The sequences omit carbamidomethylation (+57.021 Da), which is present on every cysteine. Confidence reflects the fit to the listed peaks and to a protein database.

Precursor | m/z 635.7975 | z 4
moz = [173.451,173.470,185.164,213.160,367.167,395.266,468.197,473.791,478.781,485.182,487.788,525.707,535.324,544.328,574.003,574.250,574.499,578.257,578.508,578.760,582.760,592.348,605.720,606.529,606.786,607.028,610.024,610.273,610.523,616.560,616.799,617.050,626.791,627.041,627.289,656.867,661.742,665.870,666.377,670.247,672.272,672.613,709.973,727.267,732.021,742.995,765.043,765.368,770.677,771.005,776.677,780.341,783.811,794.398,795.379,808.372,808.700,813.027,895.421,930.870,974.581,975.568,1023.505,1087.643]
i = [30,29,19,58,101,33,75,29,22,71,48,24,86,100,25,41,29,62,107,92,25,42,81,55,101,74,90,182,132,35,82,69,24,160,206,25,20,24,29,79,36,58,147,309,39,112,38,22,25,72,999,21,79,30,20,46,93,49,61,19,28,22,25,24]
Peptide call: VLTVLREYINECDSDYHEER (prob. 99%)
Calculated monoisotopic mass: 2539.1649 Da
Precursor error: -1.6 ppm
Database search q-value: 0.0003
Measured neutral mass: 2539.161 Da
Annotation: 367.17 is y5²⁺ | 468.20 is y7²⁺ | 525.71 is y8²⁺ | 605.72 is y9²⁺ | 670.25 is y10²⁺ | 727.27 is y11²⁺ | 485.18 is y11³⁺ | 783.81 is y12²⁺ | 672.27 is y15³⁺ | 709.97 is y16³⁺ | 743.00 is y17³⁺ | 776.68 is y18³⁺ | 582.76 is y18⁴⁺ | 213.16 is b2 | 487.79 is b8²⁺ | 1087.64 is b9 | 544.33 is b9²⁺ | 665.87 is b11²⁺ | 395.27 is b4-H2O | 478.78 is b8-H2O²⁺ | 535.32 is b9-H2O²⁺ | 592.35 is b10-H2O²⁺ | 656.87 is b11-H2O²⁺ | 794.40 is b13-H2O²⁺ | 895.42 is b15-H2O²⁺ | 185.16 is a2 | 666.38 is b11²⁺ 13C

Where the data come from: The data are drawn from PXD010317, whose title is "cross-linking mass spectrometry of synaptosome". This sample is of Mus musculus origin. The sample: run type: fraction series; strain: C57BL/6; material: hippocampus; extract: synaptosome fraction; treatment: DSSO cross-linking; fraction: SCX fraction 18. Protein cleavage by trypsin. Acquisition details: instrument LTQ Orbitrap Elite, fragmentation CID.